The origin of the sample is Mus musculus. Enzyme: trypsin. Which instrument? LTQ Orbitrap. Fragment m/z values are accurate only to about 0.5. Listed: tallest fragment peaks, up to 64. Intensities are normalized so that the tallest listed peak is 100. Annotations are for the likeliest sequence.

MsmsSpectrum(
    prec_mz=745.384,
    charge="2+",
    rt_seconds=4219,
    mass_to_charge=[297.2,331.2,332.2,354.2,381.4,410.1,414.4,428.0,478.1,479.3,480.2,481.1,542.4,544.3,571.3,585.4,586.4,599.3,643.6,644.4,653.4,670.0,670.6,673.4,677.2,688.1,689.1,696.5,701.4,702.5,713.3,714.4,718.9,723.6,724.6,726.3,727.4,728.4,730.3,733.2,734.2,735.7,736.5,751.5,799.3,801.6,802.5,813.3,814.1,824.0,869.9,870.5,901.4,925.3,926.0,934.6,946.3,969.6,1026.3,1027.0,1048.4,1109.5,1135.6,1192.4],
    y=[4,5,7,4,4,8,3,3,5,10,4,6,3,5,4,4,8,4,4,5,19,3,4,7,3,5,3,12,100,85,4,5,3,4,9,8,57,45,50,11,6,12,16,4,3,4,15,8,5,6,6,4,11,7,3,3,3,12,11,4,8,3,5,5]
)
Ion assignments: y4 at 544.3, y5 at 673.4, y6 at 802.5, y7 at 901.4, y8 at 1048.4, y9 at 1135.6, y10 at 1192.4, y11 2+ at 653.4, b10 at 1109.5, b6-H2O at 571.3, a5 at 414.4, parent-H2O 2+ at 736.5
Leading candidate: LALGSFVEEYNNK[+6.0201] 0.90
Calculated mass: 1488.7556 Da; Explained intensity: 14%; Backbone bonds with an ion: 9 of 12; Source protein: DDB1- and CUL4-associated factor 7 (Dcaf7, P61963); Protein positions: 34-46; Organism: Mus musculus; Observed mass: 1488.753 Da